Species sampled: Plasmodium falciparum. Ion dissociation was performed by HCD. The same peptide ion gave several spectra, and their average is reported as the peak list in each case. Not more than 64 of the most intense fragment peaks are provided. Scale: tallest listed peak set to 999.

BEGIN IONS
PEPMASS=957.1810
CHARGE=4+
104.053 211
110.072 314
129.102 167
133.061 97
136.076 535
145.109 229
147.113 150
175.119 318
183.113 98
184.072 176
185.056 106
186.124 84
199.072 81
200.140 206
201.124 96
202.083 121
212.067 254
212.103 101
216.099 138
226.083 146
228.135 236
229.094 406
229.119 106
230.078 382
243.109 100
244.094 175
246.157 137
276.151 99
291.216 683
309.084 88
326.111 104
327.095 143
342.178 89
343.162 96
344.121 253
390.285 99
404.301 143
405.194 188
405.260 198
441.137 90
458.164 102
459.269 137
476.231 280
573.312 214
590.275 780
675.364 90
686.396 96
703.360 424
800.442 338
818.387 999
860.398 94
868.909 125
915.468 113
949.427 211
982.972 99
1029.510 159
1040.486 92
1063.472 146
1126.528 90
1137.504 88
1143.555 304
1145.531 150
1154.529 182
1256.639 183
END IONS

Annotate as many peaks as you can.
175.119 -> y1 +R; 246.157 -> y2 +A; 459.269 -> y4 +NV; 573.312 -> y5 +N; 686.396 -> y6 +I; 800.442 -> y7 +N; 915.468 -> y8 +D; 1029.510 -> y9 +N; 1143.555 -> y10 +N; 1256.639 -> y11 +L; 868.909 -> y15^2; 276.151 -> b1 +(+144.10)-M; 405.194 -> b2 +E; 476.231 -> b3 +A; 590.275 -> b4 +N; 703.360 -> b5 +L; 818.387 -> b6 +D; 949.427 -> b7 +M; 1063.472 -> b8 +N; 1126.528 -> y10-NH3; 860.398 -> y15-NH3^2; 675.364 -> a5; 200.140 -> int NL-CO; 201.124 -> int LD-CO; 202.083 -> int ND-CO; 228.135 -> int NL; 229.094 -> int NN; 229.119 -> int LD; 230.078 -> int ND; 342.178 -> int NIN; 343.162 -> int NLD; 344.121 -> int NND; 458.164 -> int NNDN; 104.053 -> immonium M; 110.072 -> immonium H; 145.109 -> whole tag

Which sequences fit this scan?
(+144.10)-MEANLDMNNDNINNDNINNDHLNNDNINNVAR
Estimated probability: 99%

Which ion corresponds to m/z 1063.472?
Peak at m/z 1063.472, assigned b8: the first 8 residues (MEANLDMN), charge 1+.